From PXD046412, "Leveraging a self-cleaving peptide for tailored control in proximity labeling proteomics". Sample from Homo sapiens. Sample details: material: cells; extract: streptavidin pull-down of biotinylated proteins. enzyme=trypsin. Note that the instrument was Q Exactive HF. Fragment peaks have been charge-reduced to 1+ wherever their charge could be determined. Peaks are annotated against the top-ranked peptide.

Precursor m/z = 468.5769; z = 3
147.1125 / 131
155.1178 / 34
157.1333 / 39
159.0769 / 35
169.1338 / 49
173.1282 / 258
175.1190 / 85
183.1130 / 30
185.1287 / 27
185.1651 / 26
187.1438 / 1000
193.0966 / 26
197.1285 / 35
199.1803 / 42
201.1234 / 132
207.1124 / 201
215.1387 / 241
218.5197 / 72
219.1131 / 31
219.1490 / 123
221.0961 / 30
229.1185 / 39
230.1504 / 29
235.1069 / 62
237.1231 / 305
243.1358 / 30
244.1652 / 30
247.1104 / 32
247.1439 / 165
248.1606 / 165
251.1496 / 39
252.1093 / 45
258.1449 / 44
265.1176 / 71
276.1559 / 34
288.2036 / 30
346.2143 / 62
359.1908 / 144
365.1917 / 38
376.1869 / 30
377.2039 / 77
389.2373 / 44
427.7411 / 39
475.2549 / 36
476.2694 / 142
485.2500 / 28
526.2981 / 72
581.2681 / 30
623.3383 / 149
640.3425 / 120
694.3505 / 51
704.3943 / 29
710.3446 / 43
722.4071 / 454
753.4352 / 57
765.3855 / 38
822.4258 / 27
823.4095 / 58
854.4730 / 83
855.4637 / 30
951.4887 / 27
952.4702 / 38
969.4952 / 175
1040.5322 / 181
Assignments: 147.1125 = y1+, 276.1559 = y2+, 389.2373 = y3+, 526.2981 = y4+, 640.3425 = y5+, 753.4352 = y6+, 854.4730 = y7+, 427.7411 = y7++, 969.4952 = y8+, 485.2500 = y8++, 1040.5322 = y9+, 201.1234 = b2+, 258.1449 = y2-H2O+, 951.4887 = y8-H2O+, 952.4702 = y8-NH3+, 183.1130 = b2-H2O+, 173.1282 = a2+, 365.1917 = internal-LNH
Sequence: VTYADTLNHLEK
Certainty: 99%
Modified residues: none
Elemental formula: C62H98N16O21
Mass error: -0.3 ppm
Bonds covered: 10 of 11
Measured neutral mass: 1402.709 Da